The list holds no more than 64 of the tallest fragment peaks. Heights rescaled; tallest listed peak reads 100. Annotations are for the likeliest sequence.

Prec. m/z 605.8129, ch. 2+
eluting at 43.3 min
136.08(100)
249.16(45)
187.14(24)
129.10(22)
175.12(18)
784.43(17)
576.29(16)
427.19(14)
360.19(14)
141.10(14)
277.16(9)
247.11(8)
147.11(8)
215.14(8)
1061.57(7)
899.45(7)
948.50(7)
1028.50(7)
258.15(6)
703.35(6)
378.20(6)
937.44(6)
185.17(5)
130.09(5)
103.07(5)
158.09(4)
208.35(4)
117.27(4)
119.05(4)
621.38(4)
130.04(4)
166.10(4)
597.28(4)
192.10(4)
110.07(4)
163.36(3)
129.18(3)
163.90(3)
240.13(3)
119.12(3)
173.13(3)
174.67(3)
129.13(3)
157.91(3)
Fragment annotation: y(1) +R (175.12), y(5) (621.38), y(6) +Y (784.43), y(7) +D (899.45), y(8) +E (1028.50), b(3) +(+26)-RED (427.19), b(5) +YL (703.35), b(7) +YA (937.44), y(1)-NH3 (158.09), int(YL-CO) (249.16), int(YL) (277.16), immonium Y (136.08)
Peptide call: (+26)-REDYLYAVR
Estimated probability: 85%
Alternative assignments: anything else (confidence 15%)
PTMs: an acetaldehyde adduct on the N-terminus; Error: -2.5 ppm; Bonds covered: 7 of 8; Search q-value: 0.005; Observed mass: 1209.611 Da; Stretches of unproven order: Y6-A7

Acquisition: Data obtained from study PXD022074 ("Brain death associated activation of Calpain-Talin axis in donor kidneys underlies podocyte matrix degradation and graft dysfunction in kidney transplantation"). Organism(s): Homo sapiens. The sample: run type: fraction series; material: kidney cortex biopsy, pooled; fraction: gel slice 23. enzyme=trypsin. Data were collected on Q Exactive HF.